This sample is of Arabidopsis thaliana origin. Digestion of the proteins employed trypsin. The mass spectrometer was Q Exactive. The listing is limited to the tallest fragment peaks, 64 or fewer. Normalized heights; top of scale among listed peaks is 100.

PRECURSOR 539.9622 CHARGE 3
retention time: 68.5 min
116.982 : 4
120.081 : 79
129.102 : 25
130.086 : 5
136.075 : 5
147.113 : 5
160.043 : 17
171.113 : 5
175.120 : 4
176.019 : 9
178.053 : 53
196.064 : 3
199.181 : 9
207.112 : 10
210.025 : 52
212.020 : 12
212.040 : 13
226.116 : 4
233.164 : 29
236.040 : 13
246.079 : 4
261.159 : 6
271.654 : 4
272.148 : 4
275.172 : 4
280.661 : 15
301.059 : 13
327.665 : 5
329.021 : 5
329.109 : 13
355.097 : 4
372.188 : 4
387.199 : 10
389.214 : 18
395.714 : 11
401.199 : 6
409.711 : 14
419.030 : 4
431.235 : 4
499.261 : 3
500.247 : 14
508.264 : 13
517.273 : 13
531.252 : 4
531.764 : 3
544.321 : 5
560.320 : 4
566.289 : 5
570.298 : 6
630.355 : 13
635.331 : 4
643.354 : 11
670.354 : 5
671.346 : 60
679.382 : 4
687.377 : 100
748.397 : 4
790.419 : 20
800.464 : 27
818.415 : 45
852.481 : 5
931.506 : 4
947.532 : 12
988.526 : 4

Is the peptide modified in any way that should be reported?
No.

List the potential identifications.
{"TTRSPQFLGLQNQK": 0.99}

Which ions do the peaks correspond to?
F immonium = 120.081 | y1-H2O = 129.102 | y1-NH3 = 130.086 | y1 = 147.113 | int(LG) = 171.113 | int(PQ) = 226.116 | int(FL-CO) = 233.164 | int(FL) = 261.159 | b5++ = 272.148 | y2 = 275.172 | b6-NH3++ = 327.665 | y3-NH3 = 372.188 | y3 = 389.214 | b7-NH3++ = 401.199 | b7++ = 409.711 | y4-H2O = 499.261 | y4-NH3 = 500.247 | y4 = 517.273 | y5 = 630.355 | a6 = 643.354 | y6-NH3 = 670.354 | b6 = 671.346 | y6 = 687.377 | a7 = 790.419 | y7 = 800.464 | b7 = 818.415 | b8 = 931.506 | y8 = 947.532 | b9 = 988.526